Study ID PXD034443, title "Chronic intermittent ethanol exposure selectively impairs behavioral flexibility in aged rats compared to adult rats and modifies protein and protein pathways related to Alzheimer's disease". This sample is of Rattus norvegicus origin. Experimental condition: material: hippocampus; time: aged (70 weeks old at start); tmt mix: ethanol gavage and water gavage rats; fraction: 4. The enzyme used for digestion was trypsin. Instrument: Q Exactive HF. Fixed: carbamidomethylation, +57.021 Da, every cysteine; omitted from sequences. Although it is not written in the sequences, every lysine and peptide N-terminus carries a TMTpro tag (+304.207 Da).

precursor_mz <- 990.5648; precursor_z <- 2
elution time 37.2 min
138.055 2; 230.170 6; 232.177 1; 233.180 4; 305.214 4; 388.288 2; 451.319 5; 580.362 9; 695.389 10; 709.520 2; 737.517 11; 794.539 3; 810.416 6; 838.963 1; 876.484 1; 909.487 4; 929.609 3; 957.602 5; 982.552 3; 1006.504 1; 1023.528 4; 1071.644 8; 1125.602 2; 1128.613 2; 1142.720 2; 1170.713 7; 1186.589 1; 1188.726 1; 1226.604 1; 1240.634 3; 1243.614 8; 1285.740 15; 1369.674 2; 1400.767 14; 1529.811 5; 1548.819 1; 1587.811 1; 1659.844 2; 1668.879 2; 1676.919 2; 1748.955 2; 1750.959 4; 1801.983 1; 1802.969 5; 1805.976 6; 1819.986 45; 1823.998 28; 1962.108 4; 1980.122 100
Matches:
1. KGYNVN(+0.98)DEK	99%
Chemical formula: C69[13C]21H145N15[15N]6O27; Calculated mass: 1979.1145 Da; Share of listed intensity explained: 62%; Taxon: Rattus norvegicus; Neutral mass: 1979.115 Da
Peak annotations:
451.319  y1
580.362  y2
695.389  y3
810.416  y4
909.487  y5
1023.528  y6
1186.589  y7
1243.614  y8
737.517  b1
794.539  b2
957.602  b3
1071.644  b4
1170.713  b5
1285.740  b6
1400.767  b7
1529.811  b8
1006.504  y6-NH3
709.520  a1
929.609  a3
1142.720  a5
1980.122  precursor
305.214  whole tag